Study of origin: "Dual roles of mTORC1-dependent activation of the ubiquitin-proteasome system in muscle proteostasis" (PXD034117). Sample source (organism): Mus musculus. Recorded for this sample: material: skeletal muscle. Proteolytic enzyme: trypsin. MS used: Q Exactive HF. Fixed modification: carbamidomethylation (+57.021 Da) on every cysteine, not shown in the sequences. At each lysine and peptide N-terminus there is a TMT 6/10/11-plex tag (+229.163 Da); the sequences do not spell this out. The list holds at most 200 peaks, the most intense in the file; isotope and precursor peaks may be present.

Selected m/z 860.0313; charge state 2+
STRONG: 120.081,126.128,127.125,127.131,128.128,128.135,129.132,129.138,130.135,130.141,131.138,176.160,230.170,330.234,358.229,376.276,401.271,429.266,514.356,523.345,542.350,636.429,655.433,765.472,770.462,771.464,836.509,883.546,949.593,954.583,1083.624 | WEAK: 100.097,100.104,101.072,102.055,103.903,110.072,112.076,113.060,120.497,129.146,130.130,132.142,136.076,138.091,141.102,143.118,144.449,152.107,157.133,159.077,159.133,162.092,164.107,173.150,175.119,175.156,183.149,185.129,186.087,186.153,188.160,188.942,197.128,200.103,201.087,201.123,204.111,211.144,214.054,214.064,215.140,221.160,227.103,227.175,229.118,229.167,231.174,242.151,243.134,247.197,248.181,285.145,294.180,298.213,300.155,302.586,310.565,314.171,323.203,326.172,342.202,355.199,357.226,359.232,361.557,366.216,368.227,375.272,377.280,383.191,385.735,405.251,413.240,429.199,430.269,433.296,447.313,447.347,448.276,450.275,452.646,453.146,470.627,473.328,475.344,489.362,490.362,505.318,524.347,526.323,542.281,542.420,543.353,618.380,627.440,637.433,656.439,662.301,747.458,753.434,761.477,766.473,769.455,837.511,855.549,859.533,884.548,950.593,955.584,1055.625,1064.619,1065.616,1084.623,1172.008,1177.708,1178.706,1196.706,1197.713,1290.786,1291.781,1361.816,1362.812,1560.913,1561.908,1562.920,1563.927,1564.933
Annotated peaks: {"376.276": "y1 +K", "523.345": "y2 +F", "636.429": "y3 +L", "765.472": "y4 +E", "836.509": "y5 +A", "949.593": "y6 +I", "1064.619": "y7 +D", "1177.708": "y8 +L", "1290.786": "y9 +L", "1361.816": "y10 +A", "358.229": "b1 +Q", "429.266": "b2 +A", "542.350": "b3 +L", "655.433": "b4 +L", "770.462": "b5 +D", "883.546": "b6 +I", "954.583": "b7 +A", "1083.624": "b8 +E", "1196.706": "b9 +L", "747.458": "y4-H2O", "753.434": "b5-NH3", "330.234": "a1", "401.271": "a2", "514.356": "a3", "627.440": "a4", "855.549": "a6", "1055.625": "a8", "157.133": "internal AL-CO", "185.129": "internal AL", "201.087": "internal AE", "201.123": "internal LD-CO", "215.140": "internal EL-CO", "227.175": "internal LL", "229.118": "internal LD", "243.134": "internal EL", "298.213": "internal ALL", "300.155": "internal DIA", "314.171": "internal IAE", "342.202": "internal LLD", "413.240": "internal ALLD", "429.199": "internal DIAE", "101.072": "immonium Q", "102.055": "immonium E", "120.081": "immonium F", "230.170": "whole tag", "126.128": "reporter ion", "127.125": "reporter ion", "127.131": "reporter ion", "128.128": "reporter ion", "128.135": "reporter ion", "129.132": "reporter ion", "129.138": "reporter ion", "129.146": "reporter ion", "130.130": "reporter ion", "130.135": "reporter ion", "130.141": "reporter ion", "131.138": "reporter ion", "132.142": "reporter ion isotope", "231.174": "whole tag isotope", "359.232": "b1 isotope", "377.280": "y1 isotope", "430.269": "b2 isotope", "524.347": "y2 isotope", "543.353": "b3 isotope", "637.433": "y3 isotope", "656.439": "b4 isotope", "766.473": "y4 isotope", "771.464": "b5 isotope", "837.511": "y5 isotope", "884.548": "b6 isotope", "950.593": "y6 isotope", "955.584": "b7 isotope", "1065.616": "y7 isotope", "1084.623": "b8 isotope", "1178.706": "y8 isotope", "1197.713": "b9 isotope", "1291.781": "y9 isotope", "1362.812": "y10 isotope"}
Assignment: QALLDIAELFK
Probability: 99%
Alternatives: none close
PTMs: only the fixed ones; Molecular formula: C75[13C]8H137N15[15N]2O21; Theoretical neutral mass: 1718.0384 Da; Precursor error: +5.6 ppm; Share of listed intensity explained: 89%; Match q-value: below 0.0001; Protein match: Carnitine O-palmitoyltransferase 1, muscle isoform (Cpt1b, Q924X2); Protein positions: 756-766